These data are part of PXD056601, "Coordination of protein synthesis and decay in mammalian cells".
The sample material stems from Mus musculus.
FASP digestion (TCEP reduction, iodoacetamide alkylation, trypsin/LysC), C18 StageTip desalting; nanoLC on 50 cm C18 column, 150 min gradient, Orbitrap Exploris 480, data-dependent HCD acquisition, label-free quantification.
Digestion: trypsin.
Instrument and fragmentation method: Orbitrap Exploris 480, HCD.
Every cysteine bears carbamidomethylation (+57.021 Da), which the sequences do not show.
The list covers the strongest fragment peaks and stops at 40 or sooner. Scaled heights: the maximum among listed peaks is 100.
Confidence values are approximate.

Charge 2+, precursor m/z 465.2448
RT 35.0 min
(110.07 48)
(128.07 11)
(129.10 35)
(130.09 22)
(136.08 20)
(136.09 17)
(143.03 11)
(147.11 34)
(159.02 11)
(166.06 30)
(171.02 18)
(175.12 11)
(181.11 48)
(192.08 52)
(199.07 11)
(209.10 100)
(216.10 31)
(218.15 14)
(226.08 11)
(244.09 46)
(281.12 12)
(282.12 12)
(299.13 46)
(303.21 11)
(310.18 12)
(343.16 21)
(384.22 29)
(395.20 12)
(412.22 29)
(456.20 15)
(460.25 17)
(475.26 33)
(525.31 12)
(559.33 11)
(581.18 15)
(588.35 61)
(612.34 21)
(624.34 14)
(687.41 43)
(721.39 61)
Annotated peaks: 147.11: y1 | 310.18: y2 | 624.34: y5 | 721.39: y6 | 209.10: b2 | 129.10: y1-18 | 130.09: y1-17 | 181.11: a2 | 281.12: internal PSN-18 | 299.13: internal PSN | 412.22: internal PSNI | 110.07: immonium H | 136.08: immonium Y
Proposed sequence: AHPSNIYK
Probability: 99%
Theoretical neutral mass: 928.4767 Da
Mass error: -1.7 ppm
Intensity explained: 45%
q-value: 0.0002
From protein: Tetraspanin-11 (Tspan11, Q9D1D1)
Protein positions: 196-203
Organism: Mus musculus
Order taken from the database: A1-H2, S4-I6